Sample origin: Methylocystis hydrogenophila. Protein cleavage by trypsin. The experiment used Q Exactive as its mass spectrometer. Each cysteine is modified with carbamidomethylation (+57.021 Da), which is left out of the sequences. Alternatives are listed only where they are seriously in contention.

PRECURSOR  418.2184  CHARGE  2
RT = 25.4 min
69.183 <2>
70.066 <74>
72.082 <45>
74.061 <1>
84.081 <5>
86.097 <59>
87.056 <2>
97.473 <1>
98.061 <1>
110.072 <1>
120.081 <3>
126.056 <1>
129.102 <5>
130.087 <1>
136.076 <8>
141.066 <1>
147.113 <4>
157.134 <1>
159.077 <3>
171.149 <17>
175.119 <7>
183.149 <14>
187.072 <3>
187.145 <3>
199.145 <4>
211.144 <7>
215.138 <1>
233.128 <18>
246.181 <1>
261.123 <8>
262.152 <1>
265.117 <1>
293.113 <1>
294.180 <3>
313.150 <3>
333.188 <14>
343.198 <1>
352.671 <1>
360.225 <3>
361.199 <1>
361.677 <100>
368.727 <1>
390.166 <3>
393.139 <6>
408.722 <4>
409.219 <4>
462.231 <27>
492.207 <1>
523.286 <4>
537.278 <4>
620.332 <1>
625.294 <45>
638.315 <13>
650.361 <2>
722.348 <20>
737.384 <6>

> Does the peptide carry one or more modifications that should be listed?
The answer is no.

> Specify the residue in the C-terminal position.
R, that is, arginine.

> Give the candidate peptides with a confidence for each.
1. LPYEASR (confidence 0.99)

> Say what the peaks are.
Imm-P (70.066), Imm-L/I (86.097), Imm-Y (136.076), int. AS-H2O (141.066), int. AS (159.077), y1 (175.119), a2 (183.149), b2 (211.144), int. PY-CO (233.128), int. PY (261.123), y2 (262.152), int. YE-CO (265.117), int. YE (293.113), y5 2+ (313.150), y3 (333.188), y6-H2O 2+ (352.671), y6 2+ (361.677), int. PYE (390.166), y4 (462.231), y5 (625.294), y6 (722.348)
Likely co-fragmented peptide: VVDYNVK (2+), giving y1 (147.113), b2 (199.145), y2 (246.181), y3 (360.225), y4 (523.286), y5 (638.315), y6 (737.384)